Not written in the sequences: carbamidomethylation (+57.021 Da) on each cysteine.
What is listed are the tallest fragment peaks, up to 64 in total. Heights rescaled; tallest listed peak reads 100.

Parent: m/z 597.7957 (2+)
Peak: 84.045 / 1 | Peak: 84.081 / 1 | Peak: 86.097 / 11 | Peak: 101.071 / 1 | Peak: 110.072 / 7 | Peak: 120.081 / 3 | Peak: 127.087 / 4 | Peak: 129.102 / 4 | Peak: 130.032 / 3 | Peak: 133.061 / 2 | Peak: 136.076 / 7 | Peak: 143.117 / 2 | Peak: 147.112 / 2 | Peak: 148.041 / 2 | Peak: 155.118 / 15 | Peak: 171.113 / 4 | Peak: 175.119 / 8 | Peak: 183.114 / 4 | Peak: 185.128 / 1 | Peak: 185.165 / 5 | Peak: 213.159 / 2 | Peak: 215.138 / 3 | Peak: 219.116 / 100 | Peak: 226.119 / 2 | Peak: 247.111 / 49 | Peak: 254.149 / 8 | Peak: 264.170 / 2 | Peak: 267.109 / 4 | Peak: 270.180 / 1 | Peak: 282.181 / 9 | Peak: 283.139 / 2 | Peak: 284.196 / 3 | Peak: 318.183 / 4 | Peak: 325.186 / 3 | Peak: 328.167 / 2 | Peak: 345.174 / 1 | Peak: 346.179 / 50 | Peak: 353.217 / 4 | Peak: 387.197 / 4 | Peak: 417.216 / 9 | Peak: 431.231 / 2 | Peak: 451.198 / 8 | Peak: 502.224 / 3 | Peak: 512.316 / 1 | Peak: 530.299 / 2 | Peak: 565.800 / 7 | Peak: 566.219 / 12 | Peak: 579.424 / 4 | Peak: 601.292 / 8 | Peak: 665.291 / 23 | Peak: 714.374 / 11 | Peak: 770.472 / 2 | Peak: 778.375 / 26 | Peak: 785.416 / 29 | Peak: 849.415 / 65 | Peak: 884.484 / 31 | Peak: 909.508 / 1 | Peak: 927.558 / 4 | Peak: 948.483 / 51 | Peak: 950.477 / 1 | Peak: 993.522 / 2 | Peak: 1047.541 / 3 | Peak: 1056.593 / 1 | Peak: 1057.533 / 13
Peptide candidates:
  M[Oxidation]VVALVDM[Oxidation]ER 0.99
Monoisotopic mass: 1193.5784 Da
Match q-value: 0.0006
Neutral mass: 1193.577 Da
Order not fixed by the main ion series: M8-E9
Peak annotations:
84.045 → immonium E-H2O
86.097 → immonium L/I
143.117 → int. VA-CO
171.113 → int. VA
175.119 → y1
183.114 → b2-CH4SO
185.128 → int. AL
185.165 → int. LV-CO
213.159 → int. LV
219.116 → a2
247.111 → b2
270.180 → int. VVA
282.181 → b3-CH4SO
284.196 → int. VAL
318.183 → a3
328.167 → b3-H2O
346.179 → b3
353.217 → b4-CH4SO
387.197 → y3-CH4SO
417.216 → b4
451.198 → y3
502.224 → y4-CH4SO
530.299 → b5
565.800 → p-CH4SO++
566.219 → y4
601.292 → y5-CH4SO
665.291 → y5
714.374 → y6-CH4SO
778.375 → y6
785.416 → y7-CH4SO
849.415 → y7
884.484 → y8-CH4SO
948.483 → y8
1047.541 → y9

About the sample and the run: Organism(s): Arabidopsis thaliana. Recorded for this sample: strain: Col-0; material: root; treatment: biotin 150 µM, 1 h; extract: streptavidin pull-down of biotinylated proteins. The peptides come from proteins digested with trypsin. MS/MS acquired on Q Exactive HF. Fragments with a clear isotope pattern were recalculated as singly charged ions.